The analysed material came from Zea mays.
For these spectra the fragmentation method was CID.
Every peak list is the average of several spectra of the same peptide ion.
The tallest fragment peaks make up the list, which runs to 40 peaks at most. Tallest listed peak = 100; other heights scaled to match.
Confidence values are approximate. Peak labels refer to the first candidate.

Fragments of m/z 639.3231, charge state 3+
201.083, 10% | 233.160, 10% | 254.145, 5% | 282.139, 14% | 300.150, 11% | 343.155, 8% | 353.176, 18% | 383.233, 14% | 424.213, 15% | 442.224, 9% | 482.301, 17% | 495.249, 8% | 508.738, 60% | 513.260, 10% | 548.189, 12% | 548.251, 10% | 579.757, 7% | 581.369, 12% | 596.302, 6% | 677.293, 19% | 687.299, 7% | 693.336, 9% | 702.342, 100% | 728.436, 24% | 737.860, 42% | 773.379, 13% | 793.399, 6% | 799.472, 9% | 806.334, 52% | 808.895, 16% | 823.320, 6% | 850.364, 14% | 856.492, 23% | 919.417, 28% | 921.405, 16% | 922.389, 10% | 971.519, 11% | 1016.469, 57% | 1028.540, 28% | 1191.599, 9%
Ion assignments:
383.233 → y3
482.301 → y4
581.369 → y5
728.436 → y6
799.472 → y7
856.492 → y8
971.519 → y9
1028.540 → y10
1191.599 → y11
596.302 → y11++
702.342 → y13++
737.860 → y14++
773.379 → y15++
808.895 → y16++
201.083 → b2
300.150 → b3
442.224 → b5
513.260 → b6
693.336 → y13-H2O++
282.139 → b3-H2O
353.176 → b4-H2O
424.213 → b5-H2O
495.249 → b6-H2O
548.189 → internal-PDYGD
Rank 1: EAVAAAPDYGDGAFVVHVK
Estimated confidence: very strong
Mods: none
Molecular formula: C87H130N22O27
Order taken from the database: E1-A2, P7-D8, H17-K19